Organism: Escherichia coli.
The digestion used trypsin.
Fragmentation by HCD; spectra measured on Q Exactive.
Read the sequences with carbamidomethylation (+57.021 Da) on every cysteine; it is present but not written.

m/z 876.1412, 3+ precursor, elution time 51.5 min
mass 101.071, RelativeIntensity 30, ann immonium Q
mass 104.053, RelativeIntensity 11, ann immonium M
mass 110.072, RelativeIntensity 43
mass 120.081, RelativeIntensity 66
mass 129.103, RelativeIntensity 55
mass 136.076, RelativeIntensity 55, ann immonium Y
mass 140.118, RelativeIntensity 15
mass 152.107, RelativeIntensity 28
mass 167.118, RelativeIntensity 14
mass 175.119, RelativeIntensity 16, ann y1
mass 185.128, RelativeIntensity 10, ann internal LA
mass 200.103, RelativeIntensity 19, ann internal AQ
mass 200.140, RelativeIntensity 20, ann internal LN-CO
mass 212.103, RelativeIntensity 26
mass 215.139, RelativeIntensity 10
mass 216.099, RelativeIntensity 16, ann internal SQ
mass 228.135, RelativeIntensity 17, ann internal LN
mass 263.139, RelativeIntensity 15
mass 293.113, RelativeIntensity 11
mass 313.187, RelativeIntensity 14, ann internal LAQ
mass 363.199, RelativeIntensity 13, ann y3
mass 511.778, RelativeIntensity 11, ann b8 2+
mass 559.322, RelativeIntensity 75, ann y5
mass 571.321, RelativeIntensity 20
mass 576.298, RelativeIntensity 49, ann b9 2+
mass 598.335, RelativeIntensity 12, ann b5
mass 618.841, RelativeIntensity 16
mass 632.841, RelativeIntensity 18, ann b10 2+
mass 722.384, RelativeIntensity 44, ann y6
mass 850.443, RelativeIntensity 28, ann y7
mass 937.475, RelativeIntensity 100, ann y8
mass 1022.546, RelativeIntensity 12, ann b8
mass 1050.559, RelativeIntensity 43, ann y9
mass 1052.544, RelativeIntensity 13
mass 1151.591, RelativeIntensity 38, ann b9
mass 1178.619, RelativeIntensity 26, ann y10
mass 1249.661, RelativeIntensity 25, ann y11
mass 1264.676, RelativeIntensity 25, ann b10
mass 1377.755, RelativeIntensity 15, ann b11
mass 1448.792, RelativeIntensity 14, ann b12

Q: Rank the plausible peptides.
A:
  VDLNRPMK[Crotonyl]EILAQLSQYPVSTR [0.99]

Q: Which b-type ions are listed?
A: b5, b8, b9, b10, b11 and b12.

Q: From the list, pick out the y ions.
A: y1, y3, y5, y6, y7, y8, y9, y10 and y11.

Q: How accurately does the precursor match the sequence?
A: The theoretical m/z is 876.1389, which gives an error of +2.6 ppm.

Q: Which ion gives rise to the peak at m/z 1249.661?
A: That's y11 at m/z 1249.661, in other words the last 11 residues (AQLSQYPVSTR), charge 1+.